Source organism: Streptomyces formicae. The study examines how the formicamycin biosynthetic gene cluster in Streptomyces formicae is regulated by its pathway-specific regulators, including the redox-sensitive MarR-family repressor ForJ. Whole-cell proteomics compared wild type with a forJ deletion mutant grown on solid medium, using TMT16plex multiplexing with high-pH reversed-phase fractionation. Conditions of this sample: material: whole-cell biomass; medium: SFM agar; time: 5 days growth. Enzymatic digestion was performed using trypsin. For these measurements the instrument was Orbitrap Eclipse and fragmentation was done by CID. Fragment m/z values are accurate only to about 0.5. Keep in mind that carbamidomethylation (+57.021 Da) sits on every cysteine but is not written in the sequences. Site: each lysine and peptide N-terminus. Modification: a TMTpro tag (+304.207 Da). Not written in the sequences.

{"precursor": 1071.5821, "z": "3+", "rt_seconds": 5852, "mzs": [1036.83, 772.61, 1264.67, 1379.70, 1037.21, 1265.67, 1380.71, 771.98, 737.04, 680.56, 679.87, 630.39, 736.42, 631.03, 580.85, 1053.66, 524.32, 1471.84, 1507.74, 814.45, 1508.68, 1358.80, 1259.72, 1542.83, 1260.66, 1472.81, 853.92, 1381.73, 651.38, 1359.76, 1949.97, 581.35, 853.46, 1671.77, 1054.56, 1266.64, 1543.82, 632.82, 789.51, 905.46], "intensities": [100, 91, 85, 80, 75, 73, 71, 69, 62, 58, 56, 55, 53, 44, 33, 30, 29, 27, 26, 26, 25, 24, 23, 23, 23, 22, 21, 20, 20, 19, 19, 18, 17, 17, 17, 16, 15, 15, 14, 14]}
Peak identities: 651.38 y3 +AEK | 814.45 y4 +Y | 1053.66 y7 +PAA | 1264.67 y9 +PN | 632.82 y9++ | 1379.70 y10 +D | 1507.74 y11 +Q | 524.32 b8++ | 580.85 b9++ +L | 1259.72 b10 +V | 1358.80 b11 +V | 679.87 b11++ | 1471.84 b12 +I | 736.42 b12++ | 1542.83 b13 +A | 771.98 b13++ | 853.92 b14++ +Y | 630.39 b10++ or b4-NH3 | 1054.56 y7 isotope | 1260.66 b10 isotope | 1265.67 y9 isotope | 1359.76 b11 isotope | 1380.71 y10 isotope | 1472.81 b12 isotope | 1508.68 y11 isotope | 1543.82 b13 isotope
Likeliest peptide: VAATDVDALVVIAYQDPNPAAYAEK - 90%
PTMs: only the fixed ones; Taxon: Streptomyces formicae; Residues whose order the peaks leave open: V1-A8, P17-N18, P19-A21, A23-K25